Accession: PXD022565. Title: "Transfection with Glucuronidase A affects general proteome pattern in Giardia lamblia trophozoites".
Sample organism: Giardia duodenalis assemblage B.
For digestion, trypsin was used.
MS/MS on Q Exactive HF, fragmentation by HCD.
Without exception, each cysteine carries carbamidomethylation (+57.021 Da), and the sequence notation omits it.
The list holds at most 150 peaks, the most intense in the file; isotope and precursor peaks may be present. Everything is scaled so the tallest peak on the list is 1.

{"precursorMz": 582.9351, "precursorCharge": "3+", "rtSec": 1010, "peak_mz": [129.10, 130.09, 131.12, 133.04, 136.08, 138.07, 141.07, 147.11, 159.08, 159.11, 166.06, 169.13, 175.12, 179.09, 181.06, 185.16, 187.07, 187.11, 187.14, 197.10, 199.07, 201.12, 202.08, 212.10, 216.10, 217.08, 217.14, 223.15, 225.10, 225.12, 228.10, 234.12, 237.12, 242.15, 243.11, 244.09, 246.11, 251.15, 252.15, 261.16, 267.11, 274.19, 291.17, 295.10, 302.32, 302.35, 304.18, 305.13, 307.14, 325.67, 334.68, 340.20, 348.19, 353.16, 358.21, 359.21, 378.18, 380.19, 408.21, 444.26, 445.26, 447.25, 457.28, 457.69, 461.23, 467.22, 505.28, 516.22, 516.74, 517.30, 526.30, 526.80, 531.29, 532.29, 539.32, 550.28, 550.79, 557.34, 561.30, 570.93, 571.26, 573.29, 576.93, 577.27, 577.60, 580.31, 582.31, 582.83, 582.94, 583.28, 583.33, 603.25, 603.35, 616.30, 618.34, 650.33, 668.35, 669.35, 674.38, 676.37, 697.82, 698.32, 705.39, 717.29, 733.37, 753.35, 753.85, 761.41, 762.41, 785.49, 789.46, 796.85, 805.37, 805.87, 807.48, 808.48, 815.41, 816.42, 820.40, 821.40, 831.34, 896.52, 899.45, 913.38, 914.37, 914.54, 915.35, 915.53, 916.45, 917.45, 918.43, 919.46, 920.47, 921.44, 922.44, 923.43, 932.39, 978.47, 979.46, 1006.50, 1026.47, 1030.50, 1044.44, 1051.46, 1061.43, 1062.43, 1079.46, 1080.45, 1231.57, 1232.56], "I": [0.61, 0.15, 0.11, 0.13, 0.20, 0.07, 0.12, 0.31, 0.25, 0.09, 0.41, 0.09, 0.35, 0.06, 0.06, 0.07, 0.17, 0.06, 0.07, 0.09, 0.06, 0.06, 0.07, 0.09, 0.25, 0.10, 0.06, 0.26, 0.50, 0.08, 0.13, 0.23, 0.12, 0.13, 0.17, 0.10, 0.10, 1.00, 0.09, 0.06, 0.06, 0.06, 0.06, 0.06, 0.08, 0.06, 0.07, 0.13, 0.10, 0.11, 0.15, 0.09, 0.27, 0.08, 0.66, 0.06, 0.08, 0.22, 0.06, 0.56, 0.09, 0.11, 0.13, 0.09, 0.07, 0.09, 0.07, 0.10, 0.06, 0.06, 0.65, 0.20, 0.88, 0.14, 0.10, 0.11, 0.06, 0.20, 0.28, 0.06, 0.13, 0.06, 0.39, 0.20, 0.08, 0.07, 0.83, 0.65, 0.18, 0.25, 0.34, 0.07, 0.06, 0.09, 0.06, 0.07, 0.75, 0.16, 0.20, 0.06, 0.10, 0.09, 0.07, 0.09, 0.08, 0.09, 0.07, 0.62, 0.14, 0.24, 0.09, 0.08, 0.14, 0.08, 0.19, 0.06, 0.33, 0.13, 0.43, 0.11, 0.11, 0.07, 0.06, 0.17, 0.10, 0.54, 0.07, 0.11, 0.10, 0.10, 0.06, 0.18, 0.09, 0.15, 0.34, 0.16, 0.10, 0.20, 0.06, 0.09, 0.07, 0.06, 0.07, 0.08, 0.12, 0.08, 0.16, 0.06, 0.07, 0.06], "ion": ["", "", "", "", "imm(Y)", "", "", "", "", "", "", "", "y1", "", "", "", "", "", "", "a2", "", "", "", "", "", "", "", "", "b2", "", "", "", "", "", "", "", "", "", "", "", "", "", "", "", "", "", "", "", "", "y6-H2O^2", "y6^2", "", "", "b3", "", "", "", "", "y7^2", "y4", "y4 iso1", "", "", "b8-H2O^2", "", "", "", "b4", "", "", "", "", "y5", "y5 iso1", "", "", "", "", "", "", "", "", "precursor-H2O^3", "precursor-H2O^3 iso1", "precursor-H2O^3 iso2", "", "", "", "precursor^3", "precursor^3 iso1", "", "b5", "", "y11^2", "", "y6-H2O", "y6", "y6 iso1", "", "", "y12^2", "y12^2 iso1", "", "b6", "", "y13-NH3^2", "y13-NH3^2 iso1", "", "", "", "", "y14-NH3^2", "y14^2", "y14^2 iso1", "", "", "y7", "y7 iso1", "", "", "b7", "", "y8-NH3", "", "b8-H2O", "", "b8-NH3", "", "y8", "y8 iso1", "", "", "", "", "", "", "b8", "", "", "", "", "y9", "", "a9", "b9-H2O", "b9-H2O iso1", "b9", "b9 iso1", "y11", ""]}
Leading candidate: HSQYSNNTFHSPTAR 0.99
Modified residues: none
Molecular formula: C74H107N25O25
Error: -2.0 ppm
Intensity explained: 32%
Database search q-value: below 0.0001